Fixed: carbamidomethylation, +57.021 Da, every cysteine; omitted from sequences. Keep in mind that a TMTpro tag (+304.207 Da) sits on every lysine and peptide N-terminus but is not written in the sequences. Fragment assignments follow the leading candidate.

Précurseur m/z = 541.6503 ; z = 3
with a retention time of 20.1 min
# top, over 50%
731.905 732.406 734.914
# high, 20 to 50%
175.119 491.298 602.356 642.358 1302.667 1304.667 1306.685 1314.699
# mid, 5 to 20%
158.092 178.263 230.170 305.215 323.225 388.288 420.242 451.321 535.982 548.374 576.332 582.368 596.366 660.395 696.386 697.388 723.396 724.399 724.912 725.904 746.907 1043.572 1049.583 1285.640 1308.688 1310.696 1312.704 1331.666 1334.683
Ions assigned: y1 at 175.119, y5 at 642.358, y7 2+ at 602.356, b1 at 420.242, b3 2+ at 491.298, b5 2+ at 596.366, b6 2+ at 660.395, b7 2+ at 724.912, y1-NH3 at 158.092, tag ion at 305.215
Match: DKEPLQER
Certainty: 99%
Mods: only the fixed ones
Theoretical neutral mass: 1621.9285 Da
Error: +0.4 ppm
Cleavages seen: 5 of 7
Source protein: Myopalladin (Mypn, Q5DTJ9)
Precursor neutral mass: 1621.929 Da
Stretches of unproven order: K2-E3, P4-L5

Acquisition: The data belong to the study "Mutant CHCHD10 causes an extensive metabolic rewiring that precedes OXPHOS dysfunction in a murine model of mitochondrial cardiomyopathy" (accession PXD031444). Sample: Mus musculus. Sample details: material: heart. Enzymatic digestion was performed using trypsin. Spectra from Orbitrap Fusion Lumos, fragmentation method HCD.